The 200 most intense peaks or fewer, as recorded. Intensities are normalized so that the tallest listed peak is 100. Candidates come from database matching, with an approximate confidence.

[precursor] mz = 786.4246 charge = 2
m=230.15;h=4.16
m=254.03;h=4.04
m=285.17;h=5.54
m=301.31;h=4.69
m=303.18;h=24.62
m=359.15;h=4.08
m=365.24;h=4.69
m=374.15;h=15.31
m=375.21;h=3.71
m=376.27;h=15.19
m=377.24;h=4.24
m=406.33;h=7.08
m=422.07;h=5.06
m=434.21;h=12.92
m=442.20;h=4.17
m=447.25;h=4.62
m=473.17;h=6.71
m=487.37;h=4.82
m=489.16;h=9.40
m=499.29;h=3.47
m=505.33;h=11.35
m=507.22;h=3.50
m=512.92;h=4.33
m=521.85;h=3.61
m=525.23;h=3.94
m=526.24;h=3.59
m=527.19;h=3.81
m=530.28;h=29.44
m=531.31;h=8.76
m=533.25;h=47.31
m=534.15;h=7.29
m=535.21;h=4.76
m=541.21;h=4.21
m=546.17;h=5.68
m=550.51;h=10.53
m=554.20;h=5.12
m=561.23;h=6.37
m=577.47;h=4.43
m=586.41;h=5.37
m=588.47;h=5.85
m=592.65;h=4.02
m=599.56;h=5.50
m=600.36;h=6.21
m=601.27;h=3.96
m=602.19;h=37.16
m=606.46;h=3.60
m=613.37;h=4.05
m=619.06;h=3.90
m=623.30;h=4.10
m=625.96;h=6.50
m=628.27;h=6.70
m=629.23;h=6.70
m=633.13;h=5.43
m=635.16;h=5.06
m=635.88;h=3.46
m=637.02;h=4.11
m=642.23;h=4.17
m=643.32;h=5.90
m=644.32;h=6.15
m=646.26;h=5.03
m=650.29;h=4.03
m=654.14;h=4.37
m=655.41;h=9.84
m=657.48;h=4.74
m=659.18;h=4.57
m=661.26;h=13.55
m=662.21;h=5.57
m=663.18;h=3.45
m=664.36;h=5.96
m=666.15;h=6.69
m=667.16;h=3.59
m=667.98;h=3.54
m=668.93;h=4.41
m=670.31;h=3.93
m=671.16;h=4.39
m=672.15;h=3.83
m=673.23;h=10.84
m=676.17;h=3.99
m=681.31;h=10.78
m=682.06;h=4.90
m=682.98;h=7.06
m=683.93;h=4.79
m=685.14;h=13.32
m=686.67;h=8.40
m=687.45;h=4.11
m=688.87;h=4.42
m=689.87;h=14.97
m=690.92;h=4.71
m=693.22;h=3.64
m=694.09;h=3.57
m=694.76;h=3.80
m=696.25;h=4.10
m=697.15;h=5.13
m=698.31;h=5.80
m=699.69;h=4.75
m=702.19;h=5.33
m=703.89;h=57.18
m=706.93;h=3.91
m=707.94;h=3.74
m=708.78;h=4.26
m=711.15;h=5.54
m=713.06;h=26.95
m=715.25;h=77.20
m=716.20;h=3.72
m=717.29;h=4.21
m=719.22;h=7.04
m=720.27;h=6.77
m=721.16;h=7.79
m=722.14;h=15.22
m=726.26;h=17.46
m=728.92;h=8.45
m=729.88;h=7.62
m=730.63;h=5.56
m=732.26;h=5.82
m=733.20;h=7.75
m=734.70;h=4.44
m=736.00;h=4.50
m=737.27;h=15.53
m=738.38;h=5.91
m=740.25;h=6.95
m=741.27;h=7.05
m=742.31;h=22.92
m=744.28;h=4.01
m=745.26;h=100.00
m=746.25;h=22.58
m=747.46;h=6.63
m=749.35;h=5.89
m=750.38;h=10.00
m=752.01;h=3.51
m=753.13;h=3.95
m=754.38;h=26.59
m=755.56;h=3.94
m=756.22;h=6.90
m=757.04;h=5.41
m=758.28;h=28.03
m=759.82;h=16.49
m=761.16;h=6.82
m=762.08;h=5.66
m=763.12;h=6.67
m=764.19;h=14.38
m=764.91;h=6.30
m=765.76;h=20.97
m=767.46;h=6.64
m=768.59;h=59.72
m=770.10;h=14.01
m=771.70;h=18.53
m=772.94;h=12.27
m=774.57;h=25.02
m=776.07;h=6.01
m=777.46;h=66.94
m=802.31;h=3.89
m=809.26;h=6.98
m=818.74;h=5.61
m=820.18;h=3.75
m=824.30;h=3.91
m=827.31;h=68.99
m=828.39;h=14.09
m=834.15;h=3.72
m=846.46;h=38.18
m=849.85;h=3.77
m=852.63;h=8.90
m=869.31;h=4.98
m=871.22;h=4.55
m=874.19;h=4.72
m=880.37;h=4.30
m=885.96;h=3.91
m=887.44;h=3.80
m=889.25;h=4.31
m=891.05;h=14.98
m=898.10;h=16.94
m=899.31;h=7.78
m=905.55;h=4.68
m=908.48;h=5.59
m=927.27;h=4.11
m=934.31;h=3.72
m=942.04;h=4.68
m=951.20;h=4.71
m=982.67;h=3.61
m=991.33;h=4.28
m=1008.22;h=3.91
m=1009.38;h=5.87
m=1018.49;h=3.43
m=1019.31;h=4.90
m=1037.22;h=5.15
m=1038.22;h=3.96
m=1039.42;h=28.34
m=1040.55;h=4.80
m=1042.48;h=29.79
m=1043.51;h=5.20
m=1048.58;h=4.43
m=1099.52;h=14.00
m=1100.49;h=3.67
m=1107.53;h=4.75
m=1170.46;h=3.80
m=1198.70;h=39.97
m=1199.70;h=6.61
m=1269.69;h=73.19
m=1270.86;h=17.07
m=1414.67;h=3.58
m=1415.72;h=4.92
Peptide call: [+229.1629]-GFVPDTPVGVAHF (secure, 99%)
Chemical formula: C72[13C]4H111N16[15N]O19
Mass error: -0.0 ppm
Explained intensity: 37%
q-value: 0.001
Source protein: IQ motif and SEC7 domain-containing protein 1 (IQSEC1, Q6DN90)
Position in protein: 550-562
Protein's organism: Homo sapiens
Residues the ladder does not order: G1-F2, P4-D5, P7-V8
Ion assignments: 303.18 y2, 374.15 y3, 375.21 y3 13C, 434.21 b2, 473.17 y4, 505.33 a3, 530.28 y5, 531.31 y5 13C, 533.25 b3, 534.15 b3 13C, 703.89 b12^2, 726.26 y7, 745.26 b5, 746.25 b5 13C, 777.46 precursor-H2O^2, 827.31 y8, 846.46 b6, 1039.42 y10, 1040.55 y10 13C, 1042.48 b8, 1043.51 b8 13C, 1099.52 b9, 1100.49 b9 13C, 1198.70 b10, 1199.70 b10 13C, 1269.69 b11, 1270.86 b11 13C

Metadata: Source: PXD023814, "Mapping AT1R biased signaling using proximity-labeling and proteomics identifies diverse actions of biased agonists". Species: Homo sapiens. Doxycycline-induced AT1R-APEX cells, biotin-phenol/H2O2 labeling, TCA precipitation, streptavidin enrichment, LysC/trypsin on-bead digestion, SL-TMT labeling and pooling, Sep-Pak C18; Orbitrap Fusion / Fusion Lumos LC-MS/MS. Protein cleavage by trypsin. The spectra were recorded with CID fragmentation. Fragment m/z values are accurate only to about 0.5.